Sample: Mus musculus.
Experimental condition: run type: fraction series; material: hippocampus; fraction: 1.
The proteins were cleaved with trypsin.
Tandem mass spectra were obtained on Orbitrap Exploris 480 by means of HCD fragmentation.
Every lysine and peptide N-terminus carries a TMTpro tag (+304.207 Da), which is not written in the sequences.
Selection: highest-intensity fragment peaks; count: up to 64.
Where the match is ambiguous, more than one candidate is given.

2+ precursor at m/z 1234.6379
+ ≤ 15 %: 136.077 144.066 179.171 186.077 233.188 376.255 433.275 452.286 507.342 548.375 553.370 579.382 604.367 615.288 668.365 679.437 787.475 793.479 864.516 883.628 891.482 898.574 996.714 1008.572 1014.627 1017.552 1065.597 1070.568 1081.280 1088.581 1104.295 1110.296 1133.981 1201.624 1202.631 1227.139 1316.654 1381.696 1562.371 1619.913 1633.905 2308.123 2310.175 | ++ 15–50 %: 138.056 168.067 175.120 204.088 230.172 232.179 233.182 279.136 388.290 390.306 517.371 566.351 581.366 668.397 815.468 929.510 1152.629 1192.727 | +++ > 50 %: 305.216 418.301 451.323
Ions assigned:
136.077: imm. Y
305.216: intact tag
390.306: a1
418.301: b1
451.323: y1
553.370: a2
566.351: y2
581.366: b2
668.397: b3
679.437: y3
787.475: a4
793.479: y4
815.468: b4
864.516: y5
929.510: b5
1008.572: y7
1065.597: y8
1152.629: y9
1201.624: b8
1202.631: b8 M+1
1316.654: b9
1381.696: y11
First choice: IYSFNSANDSGGSANLDK (99%)
Chemical formula: C94[13C]14H168N24[15N]4O37
Calculated monoisotopic mass: 2467.2476 Da
Precursor mass error: +5.5 ppm
Cleavages seen: 15 of 17
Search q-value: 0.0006
Source protein: ATP-dependent RNA helicase DHX29 (Dhx29, Q6PGC1)
Taxon: Mus musculus